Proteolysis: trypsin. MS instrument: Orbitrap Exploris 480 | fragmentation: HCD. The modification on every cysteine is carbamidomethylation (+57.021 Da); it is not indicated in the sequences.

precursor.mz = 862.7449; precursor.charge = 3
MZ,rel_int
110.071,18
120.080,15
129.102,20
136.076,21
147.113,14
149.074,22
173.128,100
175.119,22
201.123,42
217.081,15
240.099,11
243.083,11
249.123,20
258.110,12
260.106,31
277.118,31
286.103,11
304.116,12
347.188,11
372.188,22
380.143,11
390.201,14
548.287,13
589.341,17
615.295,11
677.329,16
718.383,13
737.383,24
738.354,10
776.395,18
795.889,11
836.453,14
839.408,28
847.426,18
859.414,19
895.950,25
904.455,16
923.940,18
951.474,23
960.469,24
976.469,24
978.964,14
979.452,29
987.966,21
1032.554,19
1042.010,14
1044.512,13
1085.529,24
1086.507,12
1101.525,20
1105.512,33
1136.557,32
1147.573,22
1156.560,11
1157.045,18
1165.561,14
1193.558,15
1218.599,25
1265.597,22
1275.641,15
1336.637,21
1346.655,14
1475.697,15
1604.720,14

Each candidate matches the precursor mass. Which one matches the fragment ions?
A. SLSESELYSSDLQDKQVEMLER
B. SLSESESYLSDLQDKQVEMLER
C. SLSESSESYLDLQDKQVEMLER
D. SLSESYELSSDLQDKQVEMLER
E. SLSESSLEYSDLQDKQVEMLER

SLSESYELSSDLQDKQVEMLER, listed as D. b and y ions matched: 14 for A, 13 for B, 12 for C, 16 for D and 13 for E.

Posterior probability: 0.99
What each peak is: 175.119 -> y1+ | 548.287 -> y4+ | 677.329 -> y5+ | 776.395 -> y6+ | 904.455 -> y7+ | 1032.554 -> y8+ | 1147.573 -> y9+ | 1275.641 -> y10+ | 795.889 -> y13++ | 839.408 -> y14++ | 895.950 -> y15++ | 960.469 -> y16++ | 1042.010 -> y17++ | 1085.529 -> y18++ | 1193.558 -> y20++ | 201.123 -> b2+ | 951.474 -> y16-H2O++ | 173.128 -> a2+ | 286.103 -> SES-H2O internal | 304.116 -> SES internal | 372.188 -> QDK internal | 380.143 -> ESY internal | 136.076 -> immonium Y
Likely co-fragmented peptide: MQQNIQELEEQLEEEESARQK [z=3] - 147.113 -> y1+ | 260.106 -> b2+ | 589.341 -> y5+ | 615.295 -> b5+ | 718.383 -> y6+ | 847.426 -> y7+ | 976.469 -> y8+ | 1105.512 -> y9+ | 1218.599 -> y10+ | 1346.655 -> y11+ | 1475.697 -> y12+